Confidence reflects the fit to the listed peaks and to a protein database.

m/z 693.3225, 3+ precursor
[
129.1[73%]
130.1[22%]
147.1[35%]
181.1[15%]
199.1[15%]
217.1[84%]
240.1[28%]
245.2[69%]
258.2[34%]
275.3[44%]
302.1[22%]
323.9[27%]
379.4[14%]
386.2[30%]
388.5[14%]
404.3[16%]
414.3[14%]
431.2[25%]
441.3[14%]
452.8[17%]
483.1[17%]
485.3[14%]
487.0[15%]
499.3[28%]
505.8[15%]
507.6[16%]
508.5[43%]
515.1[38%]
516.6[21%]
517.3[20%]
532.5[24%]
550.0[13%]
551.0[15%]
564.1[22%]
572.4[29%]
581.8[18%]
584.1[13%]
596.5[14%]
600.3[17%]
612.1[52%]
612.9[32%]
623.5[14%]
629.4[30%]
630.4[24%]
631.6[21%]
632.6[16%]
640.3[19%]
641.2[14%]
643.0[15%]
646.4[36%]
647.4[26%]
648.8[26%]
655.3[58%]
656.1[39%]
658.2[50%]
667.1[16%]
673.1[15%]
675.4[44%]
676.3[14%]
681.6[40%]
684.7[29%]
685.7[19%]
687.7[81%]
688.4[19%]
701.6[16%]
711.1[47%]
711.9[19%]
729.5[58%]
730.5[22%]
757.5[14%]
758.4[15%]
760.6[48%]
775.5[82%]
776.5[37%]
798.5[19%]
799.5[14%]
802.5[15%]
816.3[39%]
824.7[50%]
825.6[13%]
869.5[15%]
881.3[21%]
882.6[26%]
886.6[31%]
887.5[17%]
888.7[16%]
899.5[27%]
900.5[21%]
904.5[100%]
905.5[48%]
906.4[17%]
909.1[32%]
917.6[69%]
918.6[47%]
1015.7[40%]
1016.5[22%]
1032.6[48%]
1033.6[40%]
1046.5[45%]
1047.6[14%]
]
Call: DEGEKVASTEQEENQEKK
ID confidence: 0.99
Modifications: none | Chemical formula: C83H136N24O38 | Monoisotopic mass: 2076.9447 Da | Matched intensity: 48% | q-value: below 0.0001 | Protein match: Bacterial surface antigen (D15) domain-containing protein (TGRH88_033940, A0A7J6K682) | Protein positions: 411-428 | Protein's organism: Toxoplasma gondii | Stretches of unproven order: S8-E10
Assignments: y1 = 147.1; a2 = 217.1; b2 = 245.2; y2 = 275.3; b3 = 302.1; y5^2 = 323.9; y3 = 404.3; b4 = 431.2; y7^2 = 452.8; y4 = 532.5; y16^3 = 612.1; b6-H2O = 640.3; y5 = 646.4; y17^3 = 655.3; y11^2 = 675.4; prec-H2O^3 = 687.7; y12^2 = 711.1; b7 = 729.5; b7 13C = 730.5; y6-H2O = 757.5; y6-NH3 = 758.4; y13^2 = 760.6; y6 = 775.5; y6 13C = 776.5; y14^2 = 824.7; b9-H2O = 899.5; y7 = 904.5; y7 13C = 905.5; y16^2 = 917.6; y8 = 1032.6; y8 13C = 1033.6; b10 = 1046.5; b10 13C = 1047.6

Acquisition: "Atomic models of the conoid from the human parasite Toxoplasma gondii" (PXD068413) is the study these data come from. Organism of origin: Toxoplasma gondii. The protease here was trypsin. Data acquired on Orbitrap Eclipse. Fragment masses are of low resolution, good to about 0.5 m/z.